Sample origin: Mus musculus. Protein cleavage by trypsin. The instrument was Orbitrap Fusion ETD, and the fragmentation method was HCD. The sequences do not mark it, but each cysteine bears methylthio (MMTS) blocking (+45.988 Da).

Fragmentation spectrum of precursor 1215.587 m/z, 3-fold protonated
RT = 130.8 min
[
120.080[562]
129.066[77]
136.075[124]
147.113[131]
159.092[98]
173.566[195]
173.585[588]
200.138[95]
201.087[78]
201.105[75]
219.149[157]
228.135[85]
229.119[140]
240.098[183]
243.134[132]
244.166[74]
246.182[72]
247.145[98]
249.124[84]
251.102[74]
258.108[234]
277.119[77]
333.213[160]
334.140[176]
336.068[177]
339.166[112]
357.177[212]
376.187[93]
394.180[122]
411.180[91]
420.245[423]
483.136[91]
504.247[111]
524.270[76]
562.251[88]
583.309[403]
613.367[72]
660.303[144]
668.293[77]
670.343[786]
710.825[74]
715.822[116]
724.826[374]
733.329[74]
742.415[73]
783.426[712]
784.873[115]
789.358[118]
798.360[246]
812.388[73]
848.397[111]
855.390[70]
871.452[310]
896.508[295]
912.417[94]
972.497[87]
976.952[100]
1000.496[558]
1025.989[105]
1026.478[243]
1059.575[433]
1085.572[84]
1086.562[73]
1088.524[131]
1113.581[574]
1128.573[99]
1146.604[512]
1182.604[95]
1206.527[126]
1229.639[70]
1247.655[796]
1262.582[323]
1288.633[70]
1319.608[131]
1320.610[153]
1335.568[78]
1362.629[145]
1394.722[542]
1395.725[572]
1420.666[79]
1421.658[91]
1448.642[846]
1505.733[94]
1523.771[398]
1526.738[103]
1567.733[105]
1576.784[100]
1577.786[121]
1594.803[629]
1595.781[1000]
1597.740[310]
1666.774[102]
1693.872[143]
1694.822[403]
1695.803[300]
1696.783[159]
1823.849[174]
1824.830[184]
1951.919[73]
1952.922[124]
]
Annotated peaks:
147.11 → y1
246.18 → y2
333.21 → y3
420.25 → y4
583.31 → y5
670.34 → y6
783.43 → y7
896.51 → y8
1059.58 → y9
1146.60 → y10
1247.66 → y11
1394.72 → y12
1523.77 → y13
1594.80 → y14
1693.87 → y15
243.13 → b2
613.37 → b5
742.42 → b6
871.45 → b7
1000.50 → b8
1113.58 → b9
1262.58 → b10
1319.61 → b11
660.30 → b11++
1448.64 → b12
724.83 → b12++
798.36 → b13++
912.42 → b15++
1229.64 → y11-H2O
1576.78 → y14-H2O
1577.79 → y14-NH3
715.82 → b12-H2O++
789.36 → b13-H2O++
972.50 → a8
200.14 → internal QV-CO
201.09 → internal AE
219.15 → internal FV-CO
228.14 → internal QV
229.12 → internal VE
240.10 → internal EQ-H2O
247.15 → internal FV
249.12 → internal FT
251.10 → internal SY
258.11 → internal EQ
277.12 → internal EF
334.14 → internal GEF
336.07 → internal CGE
339.17 → internal VEQ-H2O
357.18 → internal VEQ
376.19 → internal EFV
483.14 → internal CGEF
504.25 → internal FVEQ
120.08 → immonium F
136.08 → immonium Y
1320.61 → b11 13C
1395.73 → y12 13C
Peptide candidates: {"LETLREEELCGEFVEQVAEFTSYILSYSSVK": "99%"}
PTMs: only the fixed ones
Monoisotopic mass: 3643.7314 Da
Matched intensity: 68%
Cleavages seen: 26 of 30
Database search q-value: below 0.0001
Observed mass: 3643.739 Da